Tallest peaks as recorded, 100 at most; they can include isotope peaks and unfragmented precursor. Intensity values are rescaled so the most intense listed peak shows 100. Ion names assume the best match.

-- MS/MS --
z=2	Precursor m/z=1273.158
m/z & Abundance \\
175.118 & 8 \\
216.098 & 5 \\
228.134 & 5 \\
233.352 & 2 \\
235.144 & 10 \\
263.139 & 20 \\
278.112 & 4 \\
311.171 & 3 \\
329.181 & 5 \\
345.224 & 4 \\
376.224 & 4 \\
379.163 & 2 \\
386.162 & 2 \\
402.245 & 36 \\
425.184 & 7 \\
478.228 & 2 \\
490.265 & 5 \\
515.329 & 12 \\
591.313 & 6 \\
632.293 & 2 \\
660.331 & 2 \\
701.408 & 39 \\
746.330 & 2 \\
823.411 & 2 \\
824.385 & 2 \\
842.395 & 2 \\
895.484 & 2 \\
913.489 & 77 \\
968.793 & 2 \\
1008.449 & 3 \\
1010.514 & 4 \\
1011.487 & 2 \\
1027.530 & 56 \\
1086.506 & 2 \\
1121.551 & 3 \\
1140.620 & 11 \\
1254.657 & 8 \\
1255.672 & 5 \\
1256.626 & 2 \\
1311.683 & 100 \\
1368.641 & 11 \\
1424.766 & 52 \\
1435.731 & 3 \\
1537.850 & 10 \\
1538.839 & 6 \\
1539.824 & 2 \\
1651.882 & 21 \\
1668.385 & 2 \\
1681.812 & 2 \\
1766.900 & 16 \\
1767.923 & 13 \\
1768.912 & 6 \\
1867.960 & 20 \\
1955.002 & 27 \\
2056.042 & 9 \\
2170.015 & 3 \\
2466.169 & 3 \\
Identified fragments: 1311.68 (y12), 913.49 (y8), 1027.53 (y9), 1424.77 (y13), 701.41 (y6), 402.25 (y4), 1955.00 (y18), 1651.88 (y15), 1867.96 (y17), 263.14 (b2), 1766.90 (y16), 515.33 (y5), 1140.62 (y10), 235.14 (a2), 1537.85 (y14), 2056.04 (y19), 1254.66 (y11), 175.12 (y1), 591.31 (b5), 490.27 (b4), 329.18 (int INT), 216.10 (int NT), 228.13 (int IN), 1010.51 (y9-17), 345.22 (y3), 376.22 (b3), 1121.55 (b10), 311.17 (int INT-18), 895.48 (y8-18), 660.33 (b6-18)
Candidate: YVINTSTN[Deamidated]NIIGNINPDWIGGIR
Probability correct: 0.95
Also possible: none found
Mods: deamidation on N8; Formula: C113H177N31O36; Theoretical neutral mass: 2544.2973 Da; Explained intensity: 86%; Cleavages seen: 19 of 22; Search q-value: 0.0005; Taxon: Flavobacterium johnsoniae; Order taken from the database: Y1-V2, P16-D17, G21-I22

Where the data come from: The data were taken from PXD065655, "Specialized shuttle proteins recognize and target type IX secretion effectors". The sample derives from Flavobacterium johnsoniae. Sample conditions: strain: CJ1827 (streptomycin-resistant derivative of ATCC 17061); material: cell lysate; medium: Casitone Yeast Extract (CYE); extract: anti-GFP co-immunoprecipitation after DSSO cross-linking. Protein cleavage by trypsin. Mass spectrometer: Q Exactive Plus. These are deconvoluted peaks, so an ion of higher charge, the precursor included, can appear at its 1+ m/z.